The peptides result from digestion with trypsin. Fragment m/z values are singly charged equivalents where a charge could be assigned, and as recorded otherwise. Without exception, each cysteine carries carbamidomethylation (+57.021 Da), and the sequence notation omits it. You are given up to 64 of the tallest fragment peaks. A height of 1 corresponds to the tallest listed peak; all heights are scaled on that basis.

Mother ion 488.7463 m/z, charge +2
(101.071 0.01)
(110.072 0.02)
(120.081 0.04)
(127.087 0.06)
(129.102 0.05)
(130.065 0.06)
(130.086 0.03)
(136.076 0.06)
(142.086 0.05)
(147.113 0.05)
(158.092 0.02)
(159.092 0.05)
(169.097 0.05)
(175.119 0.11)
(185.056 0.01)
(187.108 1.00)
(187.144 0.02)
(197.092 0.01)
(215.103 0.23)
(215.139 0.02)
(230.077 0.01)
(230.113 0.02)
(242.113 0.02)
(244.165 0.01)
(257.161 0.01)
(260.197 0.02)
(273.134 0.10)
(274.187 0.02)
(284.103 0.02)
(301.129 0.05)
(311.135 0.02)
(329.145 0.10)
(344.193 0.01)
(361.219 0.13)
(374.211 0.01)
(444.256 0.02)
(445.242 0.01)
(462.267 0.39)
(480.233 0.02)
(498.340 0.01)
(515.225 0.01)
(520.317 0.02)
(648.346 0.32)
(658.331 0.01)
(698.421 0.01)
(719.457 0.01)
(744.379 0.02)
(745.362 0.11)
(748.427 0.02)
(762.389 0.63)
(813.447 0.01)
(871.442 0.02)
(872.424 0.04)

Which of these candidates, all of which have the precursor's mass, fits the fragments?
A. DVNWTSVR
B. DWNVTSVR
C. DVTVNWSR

Candidate A.

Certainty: confident, 99%
Peak annotations: 187.108 a2 | 762.389 y6 | 462.267 y4 | 648.346 y5 | 215.103 b2 | 361.219 y3 | 175.119 y1 | 745.362 y6-NH3 | 329.145 b3 | 273.134 int. NW-CO | 159.092 imm W | 301.129 int. NW | 274.187 y2 | 744.379 y6-H2O | 311.135 b3-H2O | 444.256 y4-H2O | 480.233 parent-NH3 2+ | 158.092 y1-NH3 | 257.161 y2-NH3 | 344.193 y3-NH3 | 445.242 y4-NH3 | 515.225 b4 | 197.092 b2-H2O